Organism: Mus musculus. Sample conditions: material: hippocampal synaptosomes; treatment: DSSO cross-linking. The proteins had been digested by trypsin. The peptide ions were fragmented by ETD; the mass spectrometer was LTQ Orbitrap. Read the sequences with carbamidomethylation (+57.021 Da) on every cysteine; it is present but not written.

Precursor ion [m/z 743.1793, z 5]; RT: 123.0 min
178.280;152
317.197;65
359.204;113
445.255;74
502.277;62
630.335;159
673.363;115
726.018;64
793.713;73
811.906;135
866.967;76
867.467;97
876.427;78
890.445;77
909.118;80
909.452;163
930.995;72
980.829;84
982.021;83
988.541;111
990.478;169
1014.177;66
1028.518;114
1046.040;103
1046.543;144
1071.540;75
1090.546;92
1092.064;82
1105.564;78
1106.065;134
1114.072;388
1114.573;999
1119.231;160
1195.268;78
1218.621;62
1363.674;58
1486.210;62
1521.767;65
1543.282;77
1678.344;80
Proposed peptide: WLQGQLPLGIGPGGFHGQTEHHVM(ox)GGLTTNVTDIK 0.90
Molecular formula: C165H255N47O49S
Theoretical neutral mass: 3710.8627 Da
Error: -0.7 ppm
Intensity explained: 58%
Backbone bonds with an ion: 13 of 34
From protein: Junctional cadherin 5-associated protein (Jcad, Q5DTX6)
Location: 502-536
Taxon: Mus musculus
Measured neutral mass: 3710.860 Da
Explained peaks:
178.280;152 = ?
317.197;65 = c(2)
359.204;113 = z(3)
445.255;74 = c(3)
502.277;62 = c(4)
630.335;159 = c(5)
673.363;115 = z(6)
726.018;64 = ?
793.713;73 = z(22)^3
811.906;135 = z(15)^2
866.967;76 = c(17)^2
867.467;97 = c(17)^2 M+1
876.427;78 = z(16)^2
890.445;77 = ?
909.118;80 = c(26)^3
909.452;163 = c(26)^3 M+1
930.995;72 = c(18)^2
980.829;84 = ?
982.021;83 = ?
988.541;111 = z(9)
990.478;169 = ?
1014.177;66 = c(29)^3
1028.518;114 = z(30)^3
1046.040;103 = c(20)^2
1046.543;144 = c(20)^2 M+1
1071.540;75 = ?
1090.546;92 = ?
1092.064;82 = ?
1105.564;78 = ?
1106.065;134 = ?
1114.072;388 = ?
1114.573;999 = c(21)^2
1119.231;160 = ?
1195.268;78 = ?
1218.621;62 = ?
1363.674;58 = ?
1486.210;62 = ?
1521.767;65 = ?
1543.282;77 = ?
1678.344;80 = ?